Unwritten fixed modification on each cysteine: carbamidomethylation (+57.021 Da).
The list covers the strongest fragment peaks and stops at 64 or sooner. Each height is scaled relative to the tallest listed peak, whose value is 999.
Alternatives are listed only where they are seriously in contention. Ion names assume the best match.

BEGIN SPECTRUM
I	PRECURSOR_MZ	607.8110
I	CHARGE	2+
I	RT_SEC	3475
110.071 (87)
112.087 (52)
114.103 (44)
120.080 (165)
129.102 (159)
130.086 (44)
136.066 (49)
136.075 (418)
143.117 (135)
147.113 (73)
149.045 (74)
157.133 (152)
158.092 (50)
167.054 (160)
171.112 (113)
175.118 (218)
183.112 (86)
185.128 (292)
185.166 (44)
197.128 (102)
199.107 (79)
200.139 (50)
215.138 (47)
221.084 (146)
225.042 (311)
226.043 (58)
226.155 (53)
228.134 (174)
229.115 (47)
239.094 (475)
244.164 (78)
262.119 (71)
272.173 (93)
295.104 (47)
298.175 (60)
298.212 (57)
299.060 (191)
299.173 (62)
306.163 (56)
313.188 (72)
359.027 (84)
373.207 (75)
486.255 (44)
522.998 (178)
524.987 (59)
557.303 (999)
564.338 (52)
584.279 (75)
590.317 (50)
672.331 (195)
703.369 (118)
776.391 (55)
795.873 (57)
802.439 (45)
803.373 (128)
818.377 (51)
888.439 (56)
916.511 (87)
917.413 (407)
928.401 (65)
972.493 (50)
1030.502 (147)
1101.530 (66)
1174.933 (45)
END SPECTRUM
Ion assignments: 557.30 -> y5 | 917.41 -> y8 | 185.13 -> b2 | 175.12 -> y1 | 672.33 -> y6 | 157.13 -> a2 | 1030.50 -> y9 | 803.37 -> y7 | 272.17 -> y2 | 1101.53 -> y10 | 299.17 -> AIN internal | 298.21 -> b3 | 112.09 -> immonium R-NH3 | 158.09 -> y1-NH3
Suggested sequence: IAINMDPTSPR, 99%
Mods: none; Formula: C51H87N15O17S; Monoisotopic mass: 1213.6125 Da; Precursor error: -4.2 ppm; Share of listed intensity explained: 37%; Backbone bonds with an ion: 8 of 10; Neutral mass: 1213.607 Da; Stretches of unproven order: P7-S9

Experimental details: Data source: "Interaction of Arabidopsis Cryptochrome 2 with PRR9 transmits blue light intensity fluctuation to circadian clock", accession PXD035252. The sample under study is from Arabidopsis thaliana. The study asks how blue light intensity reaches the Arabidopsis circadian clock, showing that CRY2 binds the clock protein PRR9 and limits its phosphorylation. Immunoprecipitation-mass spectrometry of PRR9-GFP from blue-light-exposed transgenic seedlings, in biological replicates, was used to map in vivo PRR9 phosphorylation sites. Proteolysis was carried out with trypsin. Data were collected with HCD fragmentation on Orbitrap Fusion Lumos.